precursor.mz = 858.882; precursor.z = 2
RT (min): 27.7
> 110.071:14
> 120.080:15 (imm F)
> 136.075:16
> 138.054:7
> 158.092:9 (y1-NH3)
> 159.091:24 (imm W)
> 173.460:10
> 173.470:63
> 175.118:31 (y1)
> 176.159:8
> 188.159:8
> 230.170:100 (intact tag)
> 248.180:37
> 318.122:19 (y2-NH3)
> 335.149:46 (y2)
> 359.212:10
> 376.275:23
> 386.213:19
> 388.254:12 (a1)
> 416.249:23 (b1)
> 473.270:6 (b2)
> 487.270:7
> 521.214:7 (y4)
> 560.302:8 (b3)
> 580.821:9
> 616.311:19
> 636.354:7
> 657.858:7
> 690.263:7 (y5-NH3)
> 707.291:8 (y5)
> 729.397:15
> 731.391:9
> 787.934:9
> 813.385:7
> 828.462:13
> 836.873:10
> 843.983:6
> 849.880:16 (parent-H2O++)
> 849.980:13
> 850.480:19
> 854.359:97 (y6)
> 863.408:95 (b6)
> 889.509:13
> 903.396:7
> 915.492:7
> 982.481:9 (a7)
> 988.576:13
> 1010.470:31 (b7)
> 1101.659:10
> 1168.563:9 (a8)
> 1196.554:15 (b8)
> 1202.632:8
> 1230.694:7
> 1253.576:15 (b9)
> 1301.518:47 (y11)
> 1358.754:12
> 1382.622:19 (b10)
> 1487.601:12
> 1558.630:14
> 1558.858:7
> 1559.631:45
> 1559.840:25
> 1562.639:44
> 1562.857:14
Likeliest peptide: (+229.16)-WGSSTDFWGEC(+57.02)R, probability 0.99
PTMs: a TMT 6/10/11-plex tag on the N-terminus and carbamidomethylation on C11
Elemental formula: C73[13C]4H106N19[15N]O23S
Monoisotopic mass: 1715.7565 Da
Share of listed intensity explained: 53%
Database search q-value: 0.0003
Precursor neutral mass: 1715.749 Da
Residues the ladder does not order: S4-D6

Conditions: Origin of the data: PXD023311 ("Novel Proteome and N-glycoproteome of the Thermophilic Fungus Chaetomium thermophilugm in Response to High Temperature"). The sample originates from Thermochaetoides thermophila. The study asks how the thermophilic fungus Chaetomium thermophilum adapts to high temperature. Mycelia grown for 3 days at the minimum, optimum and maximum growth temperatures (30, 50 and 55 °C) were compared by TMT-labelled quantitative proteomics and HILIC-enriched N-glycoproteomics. Sample conditions: strain: CGMCC 3.17990; material: mycelium; medium: CCM medium; time: 3 days growth; temperature: 30, 50 and 55 °C mixed in one TMT set; fraction: 4. Proteolytic enzyme: trypsin. Fragmentation by HCD; spectra measured on Q Exactive Plus.